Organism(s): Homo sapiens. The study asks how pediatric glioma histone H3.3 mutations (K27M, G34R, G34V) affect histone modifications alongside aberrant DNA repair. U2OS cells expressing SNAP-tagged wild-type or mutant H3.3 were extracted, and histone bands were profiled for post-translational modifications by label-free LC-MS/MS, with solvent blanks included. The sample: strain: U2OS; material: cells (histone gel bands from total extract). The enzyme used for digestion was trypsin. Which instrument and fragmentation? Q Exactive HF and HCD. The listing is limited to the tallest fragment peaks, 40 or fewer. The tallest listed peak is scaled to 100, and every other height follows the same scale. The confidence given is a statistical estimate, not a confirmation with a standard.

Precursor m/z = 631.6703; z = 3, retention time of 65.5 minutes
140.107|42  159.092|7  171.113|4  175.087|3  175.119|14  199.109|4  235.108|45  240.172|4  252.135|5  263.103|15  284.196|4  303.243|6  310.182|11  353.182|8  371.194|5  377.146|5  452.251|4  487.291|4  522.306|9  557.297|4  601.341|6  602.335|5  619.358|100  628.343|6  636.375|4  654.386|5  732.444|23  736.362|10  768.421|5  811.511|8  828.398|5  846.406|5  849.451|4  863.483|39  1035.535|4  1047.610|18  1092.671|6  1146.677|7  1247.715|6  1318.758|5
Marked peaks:
- 175.119: y1 +R
- 522.306: y4 +TFV
- 619.358: y5 +P
- 310.182: y5^2
- 732.444: y6 +L
- 863.483: y7 +M
- 1047.610: y8 +K[+56.0262]
- 1146.677: y9 +V
- 1247.715: y10 +T
- 1318.758: y11 +A
- 263.103: b2 +DF
- 377.146: b3 +N
- 846.406: b8
- 601.341: y5-H2O
- 602.335: y5-NH3
- 828.398: b8-H2O
- 235.108: a2
- 171.113: internal PT-CO
- 199.109: internal PT
- 284.196: internal VK[+56.0262]
- 371.194: internal PTAT
- 654.386: internal PTATVK[+56.0262]
Interpretation: DFNPTATVK[+56.0262]MLPTFVR (90%)
PTMs: propionylation on K9
Elemental formula: C87H137N21O24S
Precursor mass error: +1.3 ppm
Matched intensity: 71%
Cleavages seen: 11 of 15
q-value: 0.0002
Species: Homo sapiens
Precursor neutral mass: 1891.989 Da